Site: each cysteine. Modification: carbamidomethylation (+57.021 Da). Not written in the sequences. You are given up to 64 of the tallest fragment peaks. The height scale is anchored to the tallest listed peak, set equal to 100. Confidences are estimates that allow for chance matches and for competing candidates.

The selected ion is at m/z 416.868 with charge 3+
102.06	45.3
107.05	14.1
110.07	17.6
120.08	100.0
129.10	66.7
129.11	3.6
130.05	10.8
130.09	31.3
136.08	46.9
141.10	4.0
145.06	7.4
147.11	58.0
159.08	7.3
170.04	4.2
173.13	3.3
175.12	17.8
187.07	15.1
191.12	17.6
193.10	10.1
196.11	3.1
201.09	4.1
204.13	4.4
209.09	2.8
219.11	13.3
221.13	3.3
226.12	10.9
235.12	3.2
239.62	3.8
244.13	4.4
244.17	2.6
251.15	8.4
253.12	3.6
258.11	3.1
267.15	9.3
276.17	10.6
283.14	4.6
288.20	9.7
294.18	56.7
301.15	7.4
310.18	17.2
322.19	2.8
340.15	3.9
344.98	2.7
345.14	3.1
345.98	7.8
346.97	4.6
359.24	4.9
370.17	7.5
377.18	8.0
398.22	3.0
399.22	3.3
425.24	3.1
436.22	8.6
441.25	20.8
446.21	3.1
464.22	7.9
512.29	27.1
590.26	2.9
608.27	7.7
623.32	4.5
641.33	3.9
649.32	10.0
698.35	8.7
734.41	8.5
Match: DKGYSGEAFFK
Confidence: confident, 99%
Other possibilities: none
Monoisotopic mass: 1247.5823 Da
Matched intensity: 73%
From protein: Uncharacterized protein (DPMN_105037, A0A9D4HGB3)
Position in protein: 123-133
Protein's organism: Dreissena polymorpha
Stretches of unproven order: D1-K2
Identified fragments:
102.06	45.3 <Imm-E>
107.05	14.1 <?>
110.07	17.6 <?>
120.08	100.0 <Imm-F>
129.10	66.7 <y1-18>
129.11	3.6 <?>
130.05	10.8 <?>
130.09	31.3 <y1-17>
136.08	46.9 <Imm-Y>
141.10	4.0 <?>
145.06	7.4 <internal-SG>
147.11	58.0 <y1>
159.08	7.3 <internal-GE-28>
170.04	4.2 <?>
173.13	3.3 <?>
175.12	17.8 <?>
187.07	15.1 <internal-GE>
191.12	17.6 <internal-AF-28>
193.10	10.1 <?>
196.11	3.1 <?>
201.09	4.1 <internal-EA>
204.13	4.4 <?>
209.09	2.8 <?>
219.11	13.3 <internal-AF>
221.13	3.3 <y3^2+>
226.12	10.9 <b2-18>
235.12	3.2 <?>
239.62	3.8 <?>
244.13	4.4 <b2>
244.17	2.6 <?>
251.15	8.4 <?>
253.12	3.6 <?>
258.11	3.1 <internal-GEA>
267.15	9.3 <?>
276.17	10.6 <y2-18>
283.14	4.6 <b3-18>
288.20	9.7 <?>
294.18	56.7 <y2>
301.15	7.4 <b3>
310.18	17.2 <?>
322.19	2.8 <?>
340.15	3.9 <?>
344.98	2.7 <?>
345.14	3.1 <?>
345.98	7.8 <?>
346.97	4.6 <?>
359.24	4.9 <?>
370.17	7.5 <?>
377.18	8.0 <?>
398.22	3.0 <?>
399.22	3.3 <?>
425.24	3.1 <?>
436.22	8.6 <a4>
441.25	20.8 <y3>
446.21	3.1 <b4-18>
464.22	7.9 <b4>
512.29	27.1 <y4>
590.26	2.9 <b6-18>
608.27	7.7 <b6>
623.32	4.5 <y5-18>
641.33	3.9 <y5>
649.32	10.0 <?>
698.35	8.7 <y6>
734.41	8.5 <?>

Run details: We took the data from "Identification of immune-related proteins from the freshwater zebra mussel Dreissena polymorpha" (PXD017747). The sample derives from Dreissena polymorpha. The digestion used trypsin. Instrument | Q Exactive HF.